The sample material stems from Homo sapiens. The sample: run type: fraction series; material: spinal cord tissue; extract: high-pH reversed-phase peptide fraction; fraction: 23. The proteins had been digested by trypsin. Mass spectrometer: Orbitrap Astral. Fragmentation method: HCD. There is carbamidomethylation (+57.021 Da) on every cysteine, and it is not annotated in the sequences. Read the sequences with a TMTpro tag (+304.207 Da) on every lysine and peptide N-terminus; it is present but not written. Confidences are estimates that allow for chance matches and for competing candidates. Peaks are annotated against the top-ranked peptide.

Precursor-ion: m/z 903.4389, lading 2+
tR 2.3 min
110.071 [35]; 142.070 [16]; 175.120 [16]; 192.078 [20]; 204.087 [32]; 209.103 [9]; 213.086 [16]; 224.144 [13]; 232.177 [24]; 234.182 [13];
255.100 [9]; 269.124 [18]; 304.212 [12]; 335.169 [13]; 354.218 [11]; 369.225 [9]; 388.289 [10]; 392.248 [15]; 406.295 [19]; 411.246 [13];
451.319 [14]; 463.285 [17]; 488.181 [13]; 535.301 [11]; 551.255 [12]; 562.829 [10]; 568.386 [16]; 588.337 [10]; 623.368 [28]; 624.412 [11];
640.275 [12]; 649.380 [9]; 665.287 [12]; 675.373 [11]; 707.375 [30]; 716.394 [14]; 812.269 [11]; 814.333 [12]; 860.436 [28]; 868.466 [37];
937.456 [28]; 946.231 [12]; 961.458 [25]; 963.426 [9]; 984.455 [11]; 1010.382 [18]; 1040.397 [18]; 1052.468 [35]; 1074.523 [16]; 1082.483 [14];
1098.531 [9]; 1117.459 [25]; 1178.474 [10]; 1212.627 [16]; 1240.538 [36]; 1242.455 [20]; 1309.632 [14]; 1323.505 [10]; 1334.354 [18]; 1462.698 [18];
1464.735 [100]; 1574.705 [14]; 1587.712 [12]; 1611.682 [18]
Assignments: y1 +K (451.319); y3 +GD (623.368); y6 +DDM (984.455); b2 +TE (535.301); b6 (937.456); b7 +D (1052.468); b9 +MG (1240.538); b3-H2O (588.337); b4-H2O (675.373)
Top candidate: TEASEDDMGDK (prob. 99%)
Modifications: only the fixed ones | Chemical formula: C61[13C]14H122N14[15N]4O30S | Precursor mass error: -0.8 ppm | Share of listed intensity explained: 16% | Bonds covered: 7 of 10 | Observed mass: 1804.863 Da | Order not fixed by the main ion series: T1-E2, A3-E5